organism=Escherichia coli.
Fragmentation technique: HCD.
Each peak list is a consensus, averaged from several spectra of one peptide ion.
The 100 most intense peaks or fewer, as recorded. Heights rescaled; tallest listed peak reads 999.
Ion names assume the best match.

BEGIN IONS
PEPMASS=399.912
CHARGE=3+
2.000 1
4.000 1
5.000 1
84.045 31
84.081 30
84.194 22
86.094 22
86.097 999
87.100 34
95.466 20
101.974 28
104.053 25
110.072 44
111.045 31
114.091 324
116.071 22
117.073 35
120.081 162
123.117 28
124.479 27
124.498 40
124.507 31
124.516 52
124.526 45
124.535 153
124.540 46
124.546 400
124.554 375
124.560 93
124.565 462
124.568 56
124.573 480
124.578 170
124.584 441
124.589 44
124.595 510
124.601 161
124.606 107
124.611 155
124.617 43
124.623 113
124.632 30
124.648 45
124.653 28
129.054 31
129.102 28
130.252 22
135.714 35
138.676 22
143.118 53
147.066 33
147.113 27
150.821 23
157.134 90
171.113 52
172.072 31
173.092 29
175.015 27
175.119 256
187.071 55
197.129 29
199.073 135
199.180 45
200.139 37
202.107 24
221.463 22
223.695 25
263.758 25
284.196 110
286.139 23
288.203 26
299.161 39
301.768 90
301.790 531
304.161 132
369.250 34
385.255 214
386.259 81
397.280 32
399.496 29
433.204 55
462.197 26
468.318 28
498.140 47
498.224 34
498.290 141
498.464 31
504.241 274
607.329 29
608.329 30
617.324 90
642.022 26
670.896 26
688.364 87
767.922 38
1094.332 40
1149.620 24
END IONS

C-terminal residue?
The residue is arginine (R).

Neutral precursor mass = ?
1196.714 Da, obtained as 3 × (m/z − 1.00728).

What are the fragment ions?
175.12 is y1+; 304.16 is y2+; 433.20 is y3+; 504.24 is y4+; 617.32 is y5+; 688.36 is y6+; 171.11 is b2+; 284.20 is b3+; 397.28 is b4+; 143.12 is a2+; 369.25 is internal LALA; 84.05 is Imm-E-H2O; 86.10 is Imm-L/I; 87.10 is Imm-L/I iso1

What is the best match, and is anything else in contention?
VALLLALAEER [0.99]

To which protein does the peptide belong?
ABC transporter ATP-binding/permease protein YojI (yojI, P33941), residues 458 to 468.